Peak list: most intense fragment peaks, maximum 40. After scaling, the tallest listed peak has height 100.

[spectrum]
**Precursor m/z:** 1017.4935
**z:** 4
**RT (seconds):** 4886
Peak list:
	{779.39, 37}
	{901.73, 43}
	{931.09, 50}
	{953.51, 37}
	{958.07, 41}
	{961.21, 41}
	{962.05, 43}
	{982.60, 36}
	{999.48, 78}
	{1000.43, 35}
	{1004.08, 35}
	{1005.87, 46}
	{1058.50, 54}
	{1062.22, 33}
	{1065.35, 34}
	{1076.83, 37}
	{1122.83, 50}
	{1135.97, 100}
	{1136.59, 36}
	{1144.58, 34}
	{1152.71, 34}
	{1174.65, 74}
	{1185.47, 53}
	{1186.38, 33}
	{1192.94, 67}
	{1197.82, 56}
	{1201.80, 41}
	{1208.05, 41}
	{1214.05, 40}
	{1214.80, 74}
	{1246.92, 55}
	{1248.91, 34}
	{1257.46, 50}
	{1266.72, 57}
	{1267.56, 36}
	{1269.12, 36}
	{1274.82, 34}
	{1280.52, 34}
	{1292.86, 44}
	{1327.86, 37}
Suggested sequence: FYFADYGTTVDLAAEGTEVTDVTEVVLPFSHNESTLK isolated at M+1
Probability correct: 45%
Also possible: FYFADYGTTVDLAAEGTEVTDVTEVVLPFSHN[+0.9840]ESTLK (prob. 5%); anything else (prob. 50%)
The extra dalton could be deamidation or an isotope peak.
Neutral mass: 4065.945 Da (M+1 peak)
Fragment assignments (best match):
1122.83	y20^2
1201.80	y22^2
1076.83	b20^2
1280.52	b11

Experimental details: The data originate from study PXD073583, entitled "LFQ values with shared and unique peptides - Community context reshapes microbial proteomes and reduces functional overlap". Experimental condition: medium: YCFA medium. Proteolysis was carried out with trypsin. Ions fragmented via CID. Fragments were measured at unit resolution, so match them within 0.5 m/z.